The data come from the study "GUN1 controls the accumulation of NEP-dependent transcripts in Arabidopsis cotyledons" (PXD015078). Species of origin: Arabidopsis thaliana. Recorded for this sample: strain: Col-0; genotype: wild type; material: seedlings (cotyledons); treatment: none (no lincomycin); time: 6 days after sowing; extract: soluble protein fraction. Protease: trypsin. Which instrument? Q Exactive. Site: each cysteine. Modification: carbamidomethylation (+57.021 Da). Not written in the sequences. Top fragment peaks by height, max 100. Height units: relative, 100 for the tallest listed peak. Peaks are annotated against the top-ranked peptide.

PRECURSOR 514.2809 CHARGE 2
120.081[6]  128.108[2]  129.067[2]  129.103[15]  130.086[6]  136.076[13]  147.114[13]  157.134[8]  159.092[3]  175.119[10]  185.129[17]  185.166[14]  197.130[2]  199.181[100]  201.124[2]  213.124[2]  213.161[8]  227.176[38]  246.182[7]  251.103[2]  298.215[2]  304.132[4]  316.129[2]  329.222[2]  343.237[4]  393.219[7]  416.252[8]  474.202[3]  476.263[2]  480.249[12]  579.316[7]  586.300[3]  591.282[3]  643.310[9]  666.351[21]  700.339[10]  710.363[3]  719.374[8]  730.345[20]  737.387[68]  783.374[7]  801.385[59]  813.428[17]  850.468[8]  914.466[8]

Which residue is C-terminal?
Lysine (K)

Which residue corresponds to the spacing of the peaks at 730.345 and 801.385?
Difference 71.040, in line with alanine (A) (residue mass 71.037).

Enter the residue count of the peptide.
Residue count: 9.

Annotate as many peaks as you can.
y1 +K (147.114); y2 +V (246.182); y3 +M[+15.9949] (393.219); y4 +S (480.249); y5 +Y (643.310); y6 +S (730.345); y7 +A (801.385); y8 +L (914.466); b2 +LL (227.176); b3 +A (298.215); y1-H2O (129.103); y1-NH3 (130.086); y3-CH4SO (329.222); y4-CH4SO (416.252); y5-CH4SO (579.316); y6-CH4SO (666.351); y7-CH4SO (737.387); y7-H2O (783.374); y8-CH4SO (850.468); a2 (199.181); int. LA-CO (157.134); int. LA (185.129); int. SY (251.103); imm. Y (136.076)

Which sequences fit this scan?
LLASYSM[+15.9949]VK
Assignment confidence: high, 99%

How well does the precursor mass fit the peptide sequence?
By calculation the m/z is 514.2783, which means an error of +5.1 ppm.

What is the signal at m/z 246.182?
Ion y2 is the peak at m/z 246.182: the last 2 residues (VK), charge 1+.

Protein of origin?
Indole glucosinolate O-methyltransferase 1 (IGMT1, Q9LPU5), residues 93 to 101; it is shared, with other genes numbering 8.